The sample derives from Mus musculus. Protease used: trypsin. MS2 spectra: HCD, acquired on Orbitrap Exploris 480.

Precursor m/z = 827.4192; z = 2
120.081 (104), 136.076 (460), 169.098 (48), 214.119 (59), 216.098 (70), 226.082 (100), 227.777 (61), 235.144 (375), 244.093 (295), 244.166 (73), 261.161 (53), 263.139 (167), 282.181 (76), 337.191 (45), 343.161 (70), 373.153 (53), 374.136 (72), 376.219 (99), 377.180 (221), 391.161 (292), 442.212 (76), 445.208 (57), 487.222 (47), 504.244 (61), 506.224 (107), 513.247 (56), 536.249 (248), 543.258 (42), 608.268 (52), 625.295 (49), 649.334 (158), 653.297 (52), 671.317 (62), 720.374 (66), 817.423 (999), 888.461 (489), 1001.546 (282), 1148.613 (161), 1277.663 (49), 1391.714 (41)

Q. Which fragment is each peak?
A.
- y3 +TQK, 376.219
- y4 +C(cam), 536.249
- y5 +L, 649.334
- y6 +A, 720.374
- y7 +P, 817.423
- y8 +A, 888.461
- y9 +L, 1001.546
- y10 +F, 1148.613
- y11 +E, 1277.663
- b2 +YV, 263.139
- b3 +N, 377.180
- b4 +E, 506.224
- b5 +F, 653.297
- a2, 235.144
- a5, 625.295
- int. AP, 169.098
- int. VN, 214.119
- int. NE-CO, 216.098
- int. NE-H2O, 226.082
- int. NE, 244.093
- int. FL, 261.161
- int. LAP, 282.181
- int. VNE, 343.161
- int. NEF-H2O, 373.153
- int. NEF, 391.161
- int. PALC(cam), 442.212
- int. NEFL, 504.244
- int. PALC(cam)T, 543.258
- int. PALC(cam)TQ, 671.317
- imm F, 120.081
- imm Y, 136.076

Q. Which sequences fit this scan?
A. YVNEFLAPALC(cam)TQK (secure, 99%)